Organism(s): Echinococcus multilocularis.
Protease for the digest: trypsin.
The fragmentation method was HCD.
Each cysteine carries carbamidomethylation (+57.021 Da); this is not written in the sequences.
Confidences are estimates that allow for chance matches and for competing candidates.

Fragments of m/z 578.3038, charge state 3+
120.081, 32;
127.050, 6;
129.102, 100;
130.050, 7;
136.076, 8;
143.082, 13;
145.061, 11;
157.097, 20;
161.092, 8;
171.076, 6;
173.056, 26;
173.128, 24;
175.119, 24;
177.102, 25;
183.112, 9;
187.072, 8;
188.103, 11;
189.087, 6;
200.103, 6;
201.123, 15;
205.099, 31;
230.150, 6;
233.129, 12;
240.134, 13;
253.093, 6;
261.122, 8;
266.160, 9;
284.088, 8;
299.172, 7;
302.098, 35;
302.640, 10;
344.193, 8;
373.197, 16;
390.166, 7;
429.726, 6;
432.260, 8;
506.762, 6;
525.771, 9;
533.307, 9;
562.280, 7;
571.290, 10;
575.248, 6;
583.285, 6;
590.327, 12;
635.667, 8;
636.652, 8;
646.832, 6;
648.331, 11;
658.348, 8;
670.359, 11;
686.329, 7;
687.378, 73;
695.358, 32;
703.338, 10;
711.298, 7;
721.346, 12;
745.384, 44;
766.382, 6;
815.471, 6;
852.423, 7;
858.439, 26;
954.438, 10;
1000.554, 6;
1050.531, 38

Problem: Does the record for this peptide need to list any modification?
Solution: No, none.

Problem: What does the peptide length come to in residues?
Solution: The peptide has 16 residues.

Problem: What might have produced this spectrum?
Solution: NTKPYEGQKPGTSGLR
Certainty: firm, 99%

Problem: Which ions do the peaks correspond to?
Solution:
* 175.119 = y1
* 432.260 = y4
* 533.307 = y5
* 590.327 = y6
* 687.378 = y7
* 815.471 = y8
* 1000.554 = y10
* 646.832 = y12^2+
* 695.358 = y13^2+
* 344.193 = b3
* 670.359 = y7-NH3
* 686.329 = b13-NH3^2+
* 188.103 = a2
* 390.166 = int. PYE
* 575.248 = int. PYEGQ
* 703.338 = int. PYEGQK
* 136.076 = Y immonium

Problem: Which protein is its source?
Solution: phosphoglucomutase (alpha-D-glucose-1,6-bisphosphate-dependent) (EmuJ_000943900, A0A068YB15), residues 11 to 26.

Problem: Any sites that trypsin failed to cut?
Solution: It has none.

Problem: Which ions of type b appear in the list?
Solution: b3.